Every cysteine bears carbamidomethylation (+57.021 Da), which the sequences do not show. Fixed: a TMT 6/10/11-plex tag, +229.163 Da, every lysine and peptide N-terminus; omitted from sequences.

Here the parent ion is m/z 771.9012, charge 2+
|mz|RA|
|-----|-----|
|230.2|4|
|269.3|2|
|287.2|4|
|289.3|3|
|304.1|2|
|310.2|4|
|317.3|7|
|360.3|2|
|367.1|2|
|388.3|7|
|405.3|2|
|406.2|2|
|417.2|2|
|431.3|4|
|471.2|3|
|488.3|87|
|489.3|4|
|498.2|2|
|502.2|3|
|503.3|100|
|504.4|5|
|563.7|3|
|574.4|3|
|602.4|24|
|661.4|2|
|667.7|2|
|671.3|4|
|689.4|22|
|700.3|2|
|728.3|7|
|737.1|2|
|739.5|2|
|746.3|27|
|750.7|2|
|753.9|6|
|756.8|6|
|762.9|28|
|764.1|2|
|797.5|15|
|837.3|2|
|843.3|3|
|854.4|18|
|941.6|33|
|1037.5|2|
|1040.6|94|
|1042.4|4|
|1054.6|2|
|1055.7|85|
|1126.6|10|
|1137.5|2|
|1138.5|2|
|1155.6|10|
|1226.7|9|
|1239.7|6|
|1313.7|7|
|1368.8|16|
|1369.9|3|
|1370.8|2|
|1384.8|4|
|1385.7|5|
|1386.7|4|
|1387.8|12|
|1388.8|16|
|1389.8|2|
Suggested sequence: SADVSGPPDAIER
P(correct): 0.99
Mods: only the fixed ones; Chemical formula: C62[13C]4H108N17[15N]O24; Error: -0.6 ppm; Bond coverage: 10 of 12; Organism: Paratrimastix pyriformis; Precursor neutral mass: 1541.788 Da; Order taken from the database: P7-D9
Annotation:
287.2,y(2)-NH3
289.3,a(1)
304.1,y(2)
317.3,b(1)
360.3,a(2)
388.3,b(2)
488.3,y(4)
489.3,y(4)+i
503.3,b(3)
504.4,b(3)+i
574.4,a(4)
602.4,b(4)
671.3,b(5)-H2O
689.4,b(5)
746.3,b(6)
762.9,precursor-H2O^2
797.5,y(7)
854.4,y(8)
941.6,y(9)
1040.6,y(10)
1055.7,b(9)
1126.6,b(10)
1138.5,y(11)-NH3
1155.6,y(11)
1226.7,y(12)
1239.7,b(11)
1368.8,b(12)
1369.9,b(12)+i

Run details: Material from Paratrimastix pyriformis was analysed. The sample: material: cells; tmt channels: differential centrifugation subcellular fractions (LOPIT). Peptides were generated by digestion with trypsin. Tandem mass spectra were obtained on Orbitrap Fusion by means of CID fragmentation. Fragment tolerance: 0.5 m/z.